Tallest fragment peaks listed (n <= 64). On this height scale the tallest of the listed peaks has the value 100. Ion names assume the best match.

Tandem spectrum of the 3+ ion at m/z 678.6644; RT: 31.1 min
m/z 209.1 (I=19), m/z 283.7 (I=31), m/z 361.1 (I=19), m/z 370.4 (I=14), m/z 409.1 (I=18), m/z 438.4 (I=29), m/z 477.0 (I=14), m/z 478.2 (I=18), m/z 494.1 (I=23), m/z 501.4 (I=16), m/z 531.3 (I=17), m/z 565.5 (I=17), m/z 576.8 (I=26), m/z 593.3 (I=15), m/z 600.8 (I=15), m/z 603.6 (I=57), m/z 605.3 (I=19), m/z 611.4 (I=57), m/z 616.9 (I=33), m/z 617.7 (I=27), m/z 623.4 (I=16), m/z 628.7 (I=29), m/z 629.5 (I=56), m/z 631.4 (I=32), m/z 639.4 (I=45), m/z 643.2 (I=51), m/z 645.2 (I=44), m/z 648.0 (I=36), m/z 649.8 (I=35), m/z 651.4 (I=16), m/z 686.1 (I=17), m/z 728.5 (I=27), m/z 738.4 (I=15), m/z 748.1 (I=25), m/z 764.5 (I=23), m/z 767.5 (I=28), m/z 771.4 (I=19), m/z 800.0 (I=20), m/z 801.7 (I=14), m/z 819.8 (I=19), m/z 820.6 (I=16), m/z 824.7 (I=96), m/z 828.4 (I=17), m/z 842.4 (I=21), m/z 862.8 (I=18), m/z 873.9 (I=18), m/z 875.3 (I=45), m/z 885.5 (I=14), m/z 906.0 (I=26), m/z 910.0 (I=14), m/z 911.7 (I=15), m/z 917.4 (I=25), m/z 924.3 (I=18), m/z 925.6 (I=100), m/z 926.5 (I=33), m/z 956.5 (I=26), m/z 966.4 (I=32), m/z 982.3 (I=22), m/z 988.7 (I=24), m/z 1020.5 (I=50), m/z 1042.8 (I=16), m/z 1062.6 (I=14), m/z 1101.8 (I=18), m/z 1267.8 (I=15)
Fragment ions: y(4) at 438.4 | y(5)^2 at 283.7 | y(7) at 842.4 | y(8)^2 at 478.2 | y(12)^2 at 767.5 | y(13)^2 at 824.7 | y(14)^2 at 875.3 | y(15)^2 at 925.6 | y(16)^2 at 982.3 | b(5) at 501.4 | b(9)-H2O^2 at 531.3
Best hit: ALTTNC[+57.0215]VW[+31.9898]TIEM[+15.9949]KPGHK
ID confidence: likely
Runners-up: ALTTNC[+57.0215]VW[+31.9898]TIEMKP[+15.9949]GHK (long shot)
Localization is not certain.

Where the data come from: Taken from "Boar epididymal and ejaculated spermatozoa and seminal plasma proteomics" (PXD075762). The specimen is from Sus scrofa domesticus. SDS protein extraction, SDS-PAGE (4-20%) cut into 20 bands, in-gel digestion, C18 zip-tip cleanup; nanoLC (PepMap C18 50 cm, 90 min gradient) on LTQ Orbitrap Velos, positive DDA top-20 CID. The sample: strain: Pietrain; material: ejaculated spermatozoa; health: mature fertile; fraction: gel band 16; extract: SDS extraction, SDS-PAGE in-gel tryptic digest. The digesting enzyme was trypsin. Instrument used: LTQ Orbitrap Velos. Fragmentation used: CID. Low-resolution MS/MS; allow 0.5 m/z on fragment masses.